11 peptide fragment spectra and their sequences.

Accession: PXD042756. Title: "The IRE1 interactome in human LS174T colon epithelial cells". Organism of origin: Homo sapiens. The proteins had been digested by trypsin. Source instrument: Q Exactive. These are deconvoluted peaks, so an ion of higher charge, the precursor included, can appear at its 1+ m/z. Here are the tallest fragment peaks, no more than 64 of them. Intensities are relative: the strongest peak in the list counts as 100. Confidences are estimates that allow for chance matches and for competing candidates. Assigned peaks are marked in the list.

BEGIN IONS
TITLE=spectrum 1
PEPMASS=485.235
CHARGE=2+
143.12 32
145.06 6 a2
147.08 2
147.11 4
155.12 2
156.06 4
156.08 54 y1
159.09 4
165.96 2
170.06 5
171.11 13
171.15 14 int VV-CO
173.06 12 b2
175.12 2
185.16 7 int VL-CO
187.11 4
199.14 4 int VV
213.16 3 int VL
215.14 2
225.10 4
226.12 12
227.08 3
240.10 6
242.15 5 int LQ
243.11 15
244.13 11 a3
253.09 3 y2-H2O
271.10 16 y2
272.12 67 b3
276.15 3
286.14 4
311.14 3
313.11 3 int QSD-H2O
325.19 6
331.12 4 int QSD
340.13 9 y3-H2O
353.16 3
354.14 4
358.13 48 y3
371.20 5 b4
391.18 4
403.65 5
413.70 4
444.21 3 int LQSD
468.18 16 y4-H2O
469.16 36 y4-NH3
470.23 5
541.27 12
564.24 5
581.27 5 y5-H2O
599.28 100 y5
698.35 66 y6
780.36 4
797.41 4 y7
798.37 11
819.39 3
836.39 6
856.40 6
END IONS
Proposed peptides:
1) GDVVLQSDH: 0.99
Modifications: none; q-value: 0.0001; Observed mass: 968.455 Da

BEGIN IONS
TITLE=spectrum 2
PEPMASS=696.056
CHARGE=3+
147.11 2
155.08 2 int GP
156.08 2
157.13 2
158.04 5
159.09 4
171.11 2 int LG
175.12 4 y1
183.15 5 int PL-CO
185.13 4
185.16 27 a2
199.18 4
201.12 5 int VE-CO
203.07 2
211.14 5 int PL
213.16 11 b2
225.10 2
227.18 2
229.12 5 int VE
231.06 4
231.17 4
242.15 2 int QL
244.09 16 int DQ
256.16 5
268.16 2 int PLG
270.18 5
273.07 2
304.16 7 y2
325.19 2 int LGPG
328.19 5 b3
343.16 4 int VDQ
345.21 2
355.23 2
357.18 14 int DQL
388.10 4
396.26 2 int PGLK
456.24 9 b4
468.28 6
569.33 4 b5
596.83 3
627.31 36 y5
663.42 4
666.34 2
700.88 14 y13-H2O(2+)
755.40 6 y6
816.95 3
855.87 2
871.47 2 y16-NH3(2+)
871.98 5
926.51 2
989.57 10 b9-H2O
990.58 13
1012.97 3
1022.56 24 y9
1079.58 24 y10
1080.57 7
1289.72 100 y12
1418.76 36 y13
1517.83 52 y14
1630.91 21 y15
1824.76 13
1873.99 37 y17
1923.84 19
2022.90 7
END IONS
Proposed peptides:
1) LVDQLVEPLGPGLKPPEER: 0.99
Modifications: none; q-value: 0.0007; Observed mass: 2085.146 Da

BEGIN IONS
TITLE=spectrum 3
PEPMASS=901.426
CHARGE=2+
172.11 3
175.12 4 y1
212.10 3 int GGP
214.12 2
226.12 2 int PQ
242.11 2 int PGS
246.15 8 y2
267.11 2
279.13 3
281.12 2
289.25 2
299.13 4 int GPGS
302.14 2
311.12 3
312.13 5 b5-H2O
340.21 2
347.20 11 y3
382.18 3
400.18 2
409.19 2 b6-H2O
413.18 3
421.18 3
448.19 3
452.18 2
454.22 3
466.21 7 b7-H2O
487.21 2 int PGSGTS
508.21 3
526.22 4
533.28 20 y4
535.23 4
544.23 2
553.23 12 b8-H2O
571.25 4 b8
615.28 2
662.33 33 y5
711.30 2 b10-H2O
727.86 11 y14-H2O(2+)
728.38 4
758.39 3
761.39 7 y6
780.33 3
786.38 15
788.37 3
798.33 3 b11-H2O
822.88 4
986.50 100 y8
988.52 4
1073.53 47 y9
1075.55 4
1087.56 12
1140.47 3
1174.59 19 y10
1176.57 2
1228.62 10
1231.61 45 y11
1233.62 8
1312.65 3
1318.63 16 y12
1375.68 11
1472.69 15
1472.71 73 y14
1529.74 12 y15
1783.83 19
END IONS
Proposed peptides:
1) SAGGGPGSGTSPQVEWTAR: 0.99
Modifications: none; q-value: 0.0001; Observed mass: 1800.837 Da

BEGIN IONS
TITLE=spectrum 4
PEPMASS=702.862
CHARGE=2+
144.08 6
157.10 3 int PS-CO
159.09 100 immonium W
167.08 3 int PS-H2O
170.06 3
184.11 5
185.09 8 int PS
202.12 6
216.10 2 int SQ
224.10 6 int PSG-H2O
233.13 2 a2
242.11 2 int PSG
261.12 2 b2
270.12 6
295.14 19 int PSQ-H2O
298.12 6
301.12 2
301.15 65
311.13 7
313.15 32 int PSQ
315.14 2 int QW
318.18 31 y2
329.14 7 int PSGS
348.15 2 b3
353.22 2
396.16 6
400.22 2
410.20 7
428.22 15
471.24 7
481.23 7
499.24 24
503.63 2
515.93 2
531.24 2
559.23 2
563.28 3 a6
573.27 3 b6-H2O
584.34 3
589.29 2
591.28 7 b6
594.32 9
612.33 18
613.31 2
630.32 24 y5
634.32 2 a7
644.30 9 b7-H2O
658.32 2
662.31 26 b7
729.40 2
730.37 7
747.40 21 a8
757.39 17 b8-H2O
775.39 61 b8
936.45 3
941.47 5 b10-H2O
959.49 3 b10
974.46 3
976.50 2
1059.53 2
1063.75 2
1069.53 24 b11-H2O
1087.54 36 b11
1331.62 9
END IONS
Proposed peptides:
1) YPSGSVALPSQWL: 0.98
Modifications: none; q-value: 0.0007; Observed mass: 1403.709 Da

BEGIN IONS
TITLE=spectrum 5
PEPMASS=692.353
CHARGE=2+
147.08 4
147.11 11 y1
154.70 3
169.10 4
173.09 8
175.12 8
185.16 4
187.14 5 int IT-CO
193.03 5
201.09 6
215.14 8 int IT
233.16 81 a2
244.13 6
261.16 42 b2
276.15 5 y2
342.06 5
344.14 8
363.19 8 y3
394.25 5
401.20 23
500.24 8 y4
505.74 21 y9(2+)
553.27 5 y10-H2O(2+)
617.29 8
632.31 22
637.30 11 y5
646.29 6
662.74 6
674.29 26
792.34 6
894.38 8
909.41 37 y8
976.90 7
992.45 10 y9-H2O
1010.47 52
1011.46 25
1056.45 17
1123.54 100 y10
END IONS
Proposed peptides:
1) FIITGTNHHSEK: 0.99
Modifications: none; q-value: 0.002; Observed mass: 1382.691 Da

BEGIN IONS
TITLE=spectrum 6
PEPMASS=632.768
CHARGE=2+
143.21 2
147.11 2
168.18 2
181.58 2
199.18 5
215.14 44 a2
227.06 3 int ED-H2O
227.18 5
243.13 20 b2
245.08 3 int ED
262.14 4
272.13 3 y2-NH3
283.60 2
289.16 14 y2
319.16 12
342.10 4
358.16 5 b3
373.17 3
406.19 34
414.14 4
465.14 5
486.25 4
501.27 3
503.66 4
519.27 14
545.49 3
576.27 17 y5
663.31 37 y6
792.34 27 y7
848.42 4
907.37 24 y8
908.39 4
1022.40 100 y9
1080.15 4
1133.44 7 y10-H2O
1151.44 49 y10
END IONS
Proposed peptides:
1) IEDDESGTENR: 0.99
Modifications: none; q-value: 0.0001; Observed mass: 1263.521 Da

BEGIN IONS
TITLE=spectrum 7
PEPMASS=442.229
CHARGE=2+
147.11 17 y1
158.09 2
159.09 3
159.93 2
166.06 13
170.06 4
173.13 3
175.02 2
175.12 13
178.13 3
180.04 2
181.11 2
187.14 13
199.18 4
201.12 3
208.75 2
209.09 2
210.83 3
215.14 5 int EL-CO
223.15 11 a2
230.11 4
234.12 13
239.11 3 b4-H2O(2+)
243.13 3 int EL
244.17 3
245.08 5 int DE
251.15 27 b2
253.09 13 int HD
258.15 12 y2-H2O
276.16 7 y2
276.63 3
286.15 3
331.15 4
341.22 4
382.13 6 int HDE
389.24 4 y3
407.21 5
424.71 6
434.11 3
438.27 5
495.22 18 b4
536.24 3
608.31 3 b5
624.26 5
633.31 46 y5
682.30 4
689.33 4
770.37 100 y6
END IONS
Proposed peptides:
1) LHDELEK: 0.95
Modifications: none; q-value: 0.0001; Observed mass: 882.443 Da

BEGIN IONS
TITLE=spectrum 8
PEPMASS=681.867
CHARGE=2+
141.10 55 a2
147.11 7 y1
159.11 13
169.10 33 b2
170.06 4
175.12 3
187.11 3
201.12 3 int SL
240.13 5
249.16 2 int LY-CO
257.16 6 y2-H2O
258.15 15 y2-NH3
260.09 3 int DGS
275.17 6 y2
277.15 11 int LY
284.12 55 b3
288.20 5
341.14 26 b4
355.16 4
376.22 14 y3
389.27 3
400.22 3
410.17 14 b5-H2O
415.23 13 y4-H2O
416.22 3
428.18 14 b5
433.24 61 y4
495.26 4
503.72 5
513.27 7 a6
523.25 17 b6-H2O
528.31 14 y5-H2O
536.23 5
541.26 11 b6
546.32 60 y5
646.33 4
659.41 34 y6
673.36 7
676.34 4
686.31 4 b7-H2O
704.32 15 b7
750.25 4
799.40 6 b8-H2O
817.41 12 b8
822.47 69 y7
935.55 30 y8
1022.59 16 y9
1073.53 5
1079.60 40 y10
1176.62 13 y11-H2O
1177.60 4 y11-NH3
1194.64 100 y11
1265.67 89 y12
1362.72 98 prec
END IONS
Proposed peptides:
1) PADGSLYILGTQK: 0.99
Modifications: none; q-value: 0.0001; Observed mass: 1361.719 Da

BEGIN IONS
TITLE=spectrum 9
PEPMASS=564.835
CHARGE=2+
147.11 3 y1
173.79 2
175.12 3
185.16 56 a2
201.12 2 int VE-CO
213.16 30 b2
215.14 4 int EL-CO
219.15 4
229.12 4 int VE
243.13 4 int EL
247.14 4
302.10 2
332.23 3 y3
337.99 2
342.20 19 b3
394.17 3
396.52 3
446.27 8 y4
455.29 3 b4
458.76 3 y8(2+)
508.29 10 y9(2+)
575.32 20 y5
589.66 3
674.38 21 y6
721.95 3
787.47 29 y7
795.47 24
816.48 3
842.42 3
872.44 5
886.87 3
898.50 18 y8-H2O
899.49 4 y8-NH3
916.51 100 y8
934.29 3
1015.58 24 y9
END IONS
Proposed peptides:
1) IVELVENGKK: 0.99
Modifications: none; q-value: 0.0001; Observed mass: 1127.655 Da

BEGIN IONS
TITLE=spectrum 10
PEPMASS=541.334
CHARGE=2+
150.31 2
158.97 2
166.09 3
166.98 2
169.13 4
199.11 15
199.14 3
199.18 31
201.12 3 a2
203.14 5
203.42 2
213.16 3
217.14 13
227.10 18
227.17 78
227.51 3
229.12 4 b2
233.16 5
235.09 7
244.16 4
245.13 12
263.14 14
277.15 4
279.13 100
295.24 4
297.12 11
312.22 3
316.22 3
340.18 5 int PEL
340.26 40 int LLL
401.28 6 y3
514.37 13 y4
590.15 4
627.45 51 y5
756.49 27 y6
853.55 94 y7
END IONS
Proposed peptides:
1) LDPELLLLR: 0.99
Modifications: none; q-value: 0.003; Observed mass: 1080.653 Da

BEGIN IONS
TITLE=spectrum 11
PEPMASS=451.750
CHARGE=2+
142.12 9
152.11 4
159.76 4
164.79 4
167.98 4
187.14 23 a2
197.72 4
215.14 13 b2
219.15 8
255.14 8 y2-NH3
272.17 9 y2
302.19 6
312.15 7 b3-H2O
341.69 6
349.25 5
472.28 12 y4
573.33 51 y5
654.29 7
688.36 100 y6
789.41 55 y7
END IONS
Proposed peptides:
1) LTDTTVPR: 0.99
Modifications: none; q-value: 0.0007; Observed mass: 901.485 Da